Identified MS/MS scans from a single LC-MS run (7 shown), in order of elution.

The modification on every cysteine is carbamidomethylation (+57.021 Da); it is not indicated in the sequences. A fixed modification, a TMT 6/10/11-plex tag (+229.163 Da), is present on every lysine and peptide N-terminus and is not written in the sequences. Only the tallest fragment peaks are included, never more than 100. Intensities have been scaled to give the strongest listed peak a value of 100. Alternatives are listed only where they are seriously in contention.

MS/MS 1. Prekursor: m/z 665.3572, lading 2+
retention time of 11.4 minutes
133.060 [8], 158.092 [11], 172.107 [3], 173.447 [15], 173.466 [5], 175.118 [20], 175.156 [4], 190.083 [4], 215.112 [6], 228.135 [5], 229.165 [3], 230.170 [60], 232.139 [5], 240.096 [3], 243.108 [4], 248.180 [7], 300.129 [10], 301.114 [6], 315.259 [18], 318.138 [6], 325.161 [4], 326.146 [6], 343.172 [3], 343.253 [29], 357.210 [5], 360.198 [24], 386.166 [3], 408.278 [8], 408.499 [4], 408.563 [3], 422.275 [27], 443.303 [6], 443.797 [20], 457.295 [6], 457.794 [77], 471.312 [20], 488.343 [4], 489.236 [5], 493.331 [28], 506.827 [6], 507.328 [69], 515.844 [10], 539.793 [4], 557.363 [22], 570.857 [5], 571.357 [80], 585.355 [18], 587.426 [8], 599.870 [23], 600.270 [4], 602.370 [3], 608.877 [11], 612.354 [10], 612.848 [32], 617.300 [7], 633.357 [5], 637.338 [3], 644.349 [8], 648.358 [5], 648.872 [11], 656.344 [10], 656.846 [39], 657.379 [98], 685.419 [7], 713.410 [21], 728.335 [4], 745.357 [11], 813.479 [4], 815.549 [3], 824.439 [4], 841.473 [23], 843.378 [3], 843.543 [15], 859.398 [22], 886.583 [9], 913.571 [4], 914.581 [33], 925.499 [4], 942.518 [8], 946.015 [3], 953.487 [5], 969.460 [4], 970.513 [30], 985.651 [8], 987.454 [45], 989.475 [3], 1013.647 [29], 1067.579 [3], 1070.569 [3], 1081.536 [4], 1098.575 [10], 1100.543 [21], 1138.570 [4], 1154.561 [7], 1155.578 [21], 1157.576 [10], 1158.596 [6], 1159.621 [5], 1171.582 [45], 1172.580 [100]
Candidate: LQNQQEQGR (0.99)
Monoisotopic mass: 1328.7000 Da
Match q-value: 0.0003
Precursor neutral mass: 1328.700 Da
Stretches of unproven order: none
Annotated peaks:
m/z 175.12: y1
m/z 232.14: y2
m/z 360.20: y3
m/z 489.24: y4
m/z 617.30: y5
m/z 745.36: y6
m/z 859.40: y7
m/z 987.45: y8
m/z 343.25: b1
m/z 471.31: b2
m/z 585.36: b3
m/z 713.41: b4
m/z 841.47: b5
m/z 970.51: b6
m/z 1098.58: b7
m/z 1155.58: b8
m/z 158.09: y1-NH3
m/z 215.11: y2-NH3
m/z 343.17: y3-NH3
m/z 600.27: y5-NH3
m/z 728.34: y6-NH3
m/z 969.46: y8-H2O
m/z 824.44: b5-NH3
m/z 953.49: b6-NH3
m/z 1081.54: b7-NH3
m/z 1138.57: b8-NH3
m/z 315.26: a1
m/z 557.36: a3
m/z 685.42: a4
m/z 813.48: a5
m/z 942.52: a6
m/z 1070.57: a7
m/z 656.34: prec-H2O++
m/z 656.85: prec-NH3++
m/z 386.17: int. QQE
m/z 230.17: intact tag

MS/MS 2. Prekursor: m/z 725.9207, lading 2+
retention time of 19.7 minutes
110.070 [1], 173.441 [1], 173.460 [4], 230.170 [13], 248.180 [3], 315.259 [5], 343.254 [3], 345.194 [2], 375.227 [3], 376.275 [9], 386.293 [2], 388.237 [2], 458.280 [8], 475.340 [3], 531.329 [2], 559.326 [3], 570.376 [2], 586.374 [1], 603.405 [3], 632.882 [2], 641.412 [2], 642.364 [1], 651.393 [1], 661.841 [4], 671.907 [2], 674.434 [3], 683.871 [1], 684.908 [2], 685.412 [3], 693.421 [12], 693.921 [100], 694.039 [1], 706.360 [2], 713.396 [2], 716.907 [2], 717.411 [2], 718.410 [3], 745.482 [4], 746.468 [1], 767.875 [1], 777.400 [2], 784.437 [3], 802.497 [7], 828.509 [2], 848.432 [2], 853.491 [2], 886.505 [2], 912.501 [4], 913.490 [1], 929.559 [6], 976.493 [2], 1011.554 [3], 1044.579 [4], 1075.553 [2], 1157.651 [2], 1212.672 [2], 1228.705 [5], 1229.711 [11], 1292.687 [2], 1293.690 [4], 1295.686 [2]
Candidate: LDTM(+15.99)AAQVK (0.99)
Monoisotopic mass: 1449.8267 Da
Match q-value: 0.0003
Precursor neutral mass: 1449.827 Da
Stretches of unproven order: none
Annotated peaks:
m/z 376.28: y1
m/z 475.34: y2
m/z 603.41: y3
m/z 674.43: y4
m/z 745.48: y5
m/z 343.25: b1
m/z 458.28: b2
m/z 559.33: b3
m/z 706.36: b4
m/z 777.40: b5
m/z 848.43: b6
m/z 976.49: b7
m/z 1075.55: b8
m/z 586.37: y3-NH3
m/z 828.51: y6-CH4SO
m/z 929.56: y7-CH4SO
m/z 1044.58: y8-CH4SO
m/z 642.36: b4-CH4SO
m/z 713.40: b5-CH4SO
m/z 784.44: b6-CH4SO
m/z 912.50: b7-CH4SO
m/z 315.26: a1
m/z 531.33: a3
m/z 693.92: prec-CH4SO++
m/z 716.91: prec-H2O++
m/z 717.41: prec-NH3++
m/z 230.17: intact tag

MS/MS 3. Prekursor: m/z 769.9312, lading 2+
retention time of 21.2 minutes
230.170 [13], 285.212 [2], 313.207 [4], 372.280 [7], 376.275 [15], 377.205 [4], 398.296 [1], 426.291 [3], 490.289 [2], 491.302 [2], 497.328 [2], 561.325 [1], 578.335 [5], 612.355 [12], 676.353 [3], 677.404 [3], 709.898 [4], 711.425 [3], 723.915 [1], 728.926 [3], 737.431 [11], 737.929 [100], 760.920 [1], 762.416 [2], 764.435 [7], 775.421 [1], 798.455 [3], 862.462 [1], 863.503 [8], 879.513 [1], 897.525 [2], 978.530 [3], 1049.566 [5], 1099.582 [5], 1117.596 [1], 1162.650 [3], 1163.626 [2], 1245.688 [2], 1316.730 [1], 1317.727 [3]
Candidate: M(+15.99)IADVSVSDK (0.99)
Monoisotopic mass: 1537.8427 Da
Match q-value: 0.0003
Precursor neutral mass: 1537.848 Da
Stretches of unproven order: none
Annotated peaks:
m/z 376.28: y1
m/z 491.30: y2
m/z 578.34: y3
m/z 677.40: y4
m/z 764.44: y5
m/z 863.50: y6
m/z 978.53: y7
m/z 1049.57: y8
m/z 1162.65: y9
m/z 377.21: b1
m/z 490.29: b2
m/z 561.33: b3
m/z 676.35: b4
m/z 775.42: b5
m/z 426.29: b2-CH4SO
m/z 497.33: b3-CH4SO
m/z 612.36: b4-CH4SO
m/z 711.43: b5-CH4SO
m/z 798.46: b6-CH4SO
m/z 897.53: b7-CH4SO
m/z 1099.58: b9-CH4SO
m/z 737.93: prec-CH4SO++
m/z 760.92: prec-H2O++
m/z 230.17: intact tag

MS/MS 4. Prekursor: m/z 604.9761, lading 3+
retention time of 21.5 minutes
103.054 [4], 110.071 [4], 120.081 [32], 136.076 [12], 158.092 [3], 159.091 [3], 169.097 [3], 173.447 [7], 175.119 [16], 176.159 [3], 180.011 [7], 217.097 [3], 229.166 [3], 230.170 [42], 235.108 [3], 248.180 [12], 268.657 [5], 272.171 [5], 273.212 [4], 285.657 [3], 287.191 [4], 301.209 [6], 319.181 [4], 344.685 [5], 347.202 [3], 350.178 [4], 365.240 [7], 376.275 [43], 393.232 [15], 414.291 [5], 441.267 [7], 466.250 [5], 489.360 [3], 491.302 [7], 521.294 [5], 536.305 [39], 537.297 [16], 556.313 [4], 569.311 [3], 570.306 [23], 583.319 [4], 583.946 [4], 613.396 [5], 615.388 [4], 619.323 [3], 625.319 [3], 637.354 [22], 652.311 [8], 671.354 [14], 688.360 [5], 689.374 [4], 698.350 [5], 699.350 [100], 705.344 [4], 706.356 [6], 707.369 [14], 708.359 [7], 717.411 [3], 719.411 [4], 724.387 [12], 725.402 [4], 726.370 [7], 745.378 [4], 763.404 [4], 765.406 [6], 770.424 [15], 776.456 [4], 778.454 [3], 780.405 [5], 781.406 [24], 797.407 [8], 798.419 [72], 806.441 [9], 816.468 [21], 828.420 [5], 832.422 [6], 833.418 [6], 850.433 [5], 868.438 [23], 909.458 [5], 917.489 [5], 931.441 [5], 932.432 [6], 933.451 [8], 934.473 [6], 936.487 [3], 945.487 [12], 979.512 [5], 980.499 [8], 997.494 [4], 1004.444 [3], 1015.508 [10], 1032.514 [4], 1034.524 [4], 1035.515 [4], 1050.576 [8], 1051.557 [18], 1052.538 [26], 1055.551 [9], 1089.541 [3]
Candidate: GPGEEVFSGSTCK (0.99)
Monoisotopic mass: 1811.9129 Da
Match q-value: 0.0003
Precursor neutral mass: 1811.906 Da
Stretches of unproven order: P2-G3
Annotated peaks:
m/z 376.28: y1
m/z 536.31: y2
m/z 268.66: y2++
m/z 637.35: y3
m/z 319.18: y3++
m/z 724.39: y4
m/z 781.41: y5
m/z 868.44: y6
m/z 1015.51: y7
m/z 287.19: b1
m/z 441.27: b3
m/z 570.31: b4
m/z 699.35: b5
m/z 798.42: b6
m/z 945.49: b7
m/z 1032.51: b8
m/z 1089.54: b9
m/z 850.43: y6-H2O
m/z 997.49: y7-H2O
m/z 780.41: b6-H2O
m/z 671.35: a5
m/z 770.42: a6
m/z 917.49: a7
m/z 217.10: int. FS-H2O
m/z 235.11: int. FS
m/z 120.08: F immonium
m/z 230.17: intact tag

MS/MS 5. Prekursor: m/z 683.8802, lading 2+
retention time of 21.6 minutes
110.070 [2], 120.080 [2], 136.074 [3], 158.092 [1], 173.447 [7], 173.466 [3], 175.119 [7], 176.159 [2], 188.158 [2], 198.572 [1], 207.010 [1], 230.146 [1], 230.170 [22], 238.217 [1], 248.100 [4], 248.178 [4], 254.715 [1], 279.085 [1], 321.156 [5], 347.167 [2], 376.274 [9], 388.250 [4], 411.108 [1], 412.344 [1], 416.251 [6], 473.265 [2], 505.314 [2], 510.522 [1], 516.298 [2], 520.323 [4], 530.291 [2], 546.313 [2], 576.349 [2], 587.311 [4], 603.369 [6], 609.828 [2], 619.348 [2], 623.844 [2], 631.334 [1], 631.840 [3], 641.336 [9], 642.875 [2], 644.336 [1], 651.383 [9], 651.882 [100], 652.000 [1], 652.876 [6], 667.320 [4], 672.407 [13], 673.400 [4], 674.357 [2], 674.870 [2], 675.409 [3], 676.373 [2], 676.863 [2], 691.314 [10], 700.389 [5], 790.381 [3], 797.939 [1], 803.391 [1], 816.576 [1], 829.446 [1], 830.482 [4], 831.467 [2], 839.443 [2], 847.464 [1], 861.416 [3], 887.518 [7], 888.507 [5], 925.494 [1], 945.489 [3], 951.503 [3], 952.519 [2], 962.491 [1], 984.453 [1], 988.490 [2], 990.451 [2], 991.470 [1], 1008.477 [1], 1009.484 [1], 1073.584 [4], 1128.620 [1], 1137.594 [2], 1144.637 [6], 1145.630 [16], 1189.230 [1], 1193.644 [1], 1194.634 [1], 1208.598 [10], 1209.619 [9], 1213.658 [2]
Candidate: WGGGIM(+15.99)GSK (0.90)
Monoisotopic mass: 1365.7481 Da
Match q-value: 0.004
Precursor neutral mass: 1365.746 Da
Stretches of unproven order: G7-S8
Annotated peaks:
m/z 376.27: y1
m/z 520.32: y3
m/z 951.50: y8
m/z 416.25: b1
m/z 473.27: b2
m/z 530.29: b3
m/z 587.31: b4
m/z 700.39: b5
m/z 991.47: b8
m/z 830.48: y7-CH4SO
m/z 388.25: a1
m/z 674.87: prec-H2O++
m/z 230.17: intact tag

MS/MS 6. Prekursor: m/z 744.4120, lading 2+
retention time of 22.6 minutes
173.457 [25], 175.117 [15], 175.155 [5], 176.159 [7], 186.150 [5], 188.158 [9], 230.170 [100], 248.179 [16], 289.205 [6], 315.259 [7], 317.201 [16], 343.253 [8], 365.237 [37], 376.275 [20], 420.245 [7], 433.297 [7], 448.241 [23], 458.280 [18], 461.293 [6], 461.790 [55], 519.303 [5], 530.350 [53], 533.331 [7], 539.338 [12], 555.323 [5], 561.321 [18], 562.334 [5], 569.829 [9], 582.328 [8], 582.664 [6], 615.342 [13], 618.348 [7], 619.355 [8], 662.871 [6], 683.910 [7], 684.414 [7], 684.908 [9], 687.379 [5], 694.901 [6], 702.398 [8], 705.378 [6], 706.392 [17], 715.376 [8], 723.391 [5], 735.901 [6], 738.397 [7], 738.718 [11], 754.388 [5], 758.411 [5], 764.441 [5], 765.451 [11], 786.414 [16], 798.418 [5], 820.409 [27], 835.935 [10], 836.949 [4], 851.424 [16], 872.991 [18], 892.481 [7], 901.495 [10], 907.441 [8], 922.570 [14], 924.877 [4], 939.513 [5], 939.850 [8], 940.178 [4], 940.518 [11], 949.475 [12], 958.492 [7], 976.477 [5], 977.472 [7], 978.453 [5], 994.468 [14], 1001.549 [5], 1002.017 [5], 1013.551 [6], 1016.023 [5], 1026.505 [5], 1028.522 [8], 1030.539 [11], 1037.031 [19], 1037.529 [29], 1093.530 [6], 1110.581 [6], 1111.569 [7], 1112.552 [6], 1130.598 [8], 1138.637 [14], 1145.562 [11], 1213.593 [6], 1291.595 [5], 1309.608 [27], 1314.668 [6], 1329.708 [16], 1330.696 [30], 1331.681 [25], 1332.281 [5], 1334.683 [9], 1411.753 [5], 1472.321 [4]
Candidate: IDEGAAYYK (0.90)
Monoisotopic mass: 1486.8073 Da
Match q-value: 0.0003
Precursor neutral mass: 1486.809 Da
Stretches of unproven order: G4-A5
Annotated peaks:
m/z 376.28: y1
m/z 539.34: y2
m/z 702.40: y3
m/z 901.50: y6
m/z 1030.54: y7
m/z 1145.56: y8
m/z 343.25: b1
m/z 458.28: b2
m/z 715.38: b5
m/z 786.41: b6
m/z 949.48: b7
m/z 1112.55: b8
m/z 315.26: a1
m/z 735.90: prec-NH3++
m/z 230.17: intact tag

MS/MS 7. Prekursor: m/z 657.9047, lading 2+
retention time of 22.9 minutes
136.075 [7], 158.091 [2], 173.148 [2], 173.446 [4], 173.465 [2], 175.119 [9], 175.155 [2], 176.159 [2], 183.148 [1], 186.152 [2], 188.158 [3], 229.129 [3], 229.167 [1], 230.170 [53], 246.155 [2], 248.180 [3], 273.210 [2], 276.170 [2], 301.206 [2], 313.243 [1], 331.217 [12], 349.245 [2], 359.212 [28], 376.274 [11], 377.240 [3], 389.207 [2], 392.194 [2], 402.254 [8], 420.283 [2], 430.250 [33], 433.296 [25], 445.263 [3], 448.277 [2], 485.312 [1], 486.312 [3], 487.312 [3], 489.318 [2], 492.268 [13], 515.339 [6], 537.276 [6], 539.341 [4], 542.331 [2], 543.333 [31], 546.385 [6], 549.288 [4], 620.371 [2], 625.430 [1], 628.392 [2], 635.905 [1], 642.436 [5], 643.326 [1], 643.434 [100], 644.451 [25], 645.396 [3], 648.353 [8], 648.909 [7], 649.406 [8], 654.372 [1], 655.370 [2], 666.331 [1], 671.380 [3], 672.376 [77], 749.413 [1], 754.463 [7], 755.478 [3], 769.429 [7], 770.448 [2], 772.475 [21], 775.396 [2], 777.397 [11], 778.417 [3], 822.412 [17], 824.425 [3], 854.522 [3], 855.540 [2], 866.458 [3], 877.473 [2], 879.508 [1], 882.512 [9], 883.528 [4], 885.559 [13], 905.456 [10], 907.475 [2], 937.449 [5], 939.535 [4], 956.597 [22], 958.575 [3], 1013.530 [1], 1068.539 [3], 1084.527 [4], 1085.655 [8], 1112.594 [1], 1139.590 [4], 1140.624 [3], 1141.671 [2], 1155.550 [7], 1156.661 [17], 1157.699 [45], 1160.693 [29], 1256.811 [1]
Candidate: EALEPLGK (0.99)
Monoisotopic mass: 1313.7960 Da
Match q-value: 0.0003
Precursor neutral mass: 1313.795 Da
Stretches of unproven order: none
Annotated peaks:
m/z 376.27: y1
m/z 433.30: y2
m/z 546.39: y3
m/z 643.43: y4
m/z 772.48: y5
m/z 885.56: y6
m/z 956.60: y7
m/z 359.21: b1
m/z 430.25: b2
m/z 543.33: b3
m/z 672.38: b4
m/z 769.43: b5
m/z 882.51: b6
m/z 939.54: b7
m/z 754.46: y5-H2O
m/z 654.37: b4-H2O
m/z 331.22: a1
m/z 402.25: a2
m/z 515.34: a3
m/z 854.52: a6
m/z 230.17: intact tag

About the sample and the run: Organism: Arabidopsis thaliana. Liquid nitrogen grinding, urea lysis, TCA precipitation, trypsin digestion, TMT 6-plex labelling, high pH RP-HPLC into 18 fractions, nanoLC-MS/MS on Q Exactive with EASY-nLC 1000. Sample conditions: material: seedling. Proteins were cut into peptides with trypsin. The peptide ions were fragmented by HCD; the mass spectrometer was Q Exactive.